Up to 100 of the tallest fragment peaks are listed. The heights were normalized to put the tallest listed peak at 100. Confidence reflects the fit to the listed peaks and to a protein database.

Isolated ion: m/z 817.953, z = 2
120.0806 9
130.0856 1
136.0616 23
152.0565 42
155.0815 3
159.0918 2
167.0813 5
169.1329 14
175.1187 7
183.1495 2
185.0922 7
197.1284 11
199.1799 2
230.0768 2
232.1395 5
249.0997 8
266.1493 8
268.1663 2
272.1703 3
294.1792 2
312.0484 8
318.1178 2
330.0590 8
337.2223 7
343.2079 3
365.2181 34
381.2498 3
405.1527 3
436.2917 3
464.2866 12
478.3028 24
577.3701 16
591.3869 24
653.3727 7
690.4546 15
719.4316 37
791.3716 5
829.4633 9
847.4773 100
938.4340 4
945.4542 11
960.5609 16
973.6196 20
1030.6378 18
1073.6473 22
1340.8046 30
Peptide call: VPPAVIIPPAAPLS(+79.97)GR [near certain]
Monoisotopic mass: 1633.8957 Da
Bond coverage: 8 of 15
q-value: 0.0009
Species: Homo sapiens
Neutral mass: 1633.891 Da
Annotated peaks: y1 175.1187, y2 232.1395, y9 945.4542, b2 197.1284, b3 294.1792, b4 365.2181, b5 464.2866, b6 577.3701, b7 690.4546, y7-H3PO4 653.3727, y9-H3PO4 847.4773, y10-H3PO4 960.5609, y11-H3PO4 1073.6473, y14-H3PO4 1340.8046, y15-H3PO4 2+ 719.4316, a2 169.1329, a4 337.2223, a5 436.2917, int PPA 266.1493, int PAV 268.1663, int PAVI 381.2498, int PPAVI 478.3028, int PPAVII 591.3869

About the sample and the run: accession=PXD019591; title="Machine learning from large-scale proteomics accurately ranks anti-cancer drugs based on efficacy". Species: Homo sapiens. The sample: material: cancer cell line. Enzymatic digestion was performed using trypsin. The mass spectrometer was Q Exactive Plus.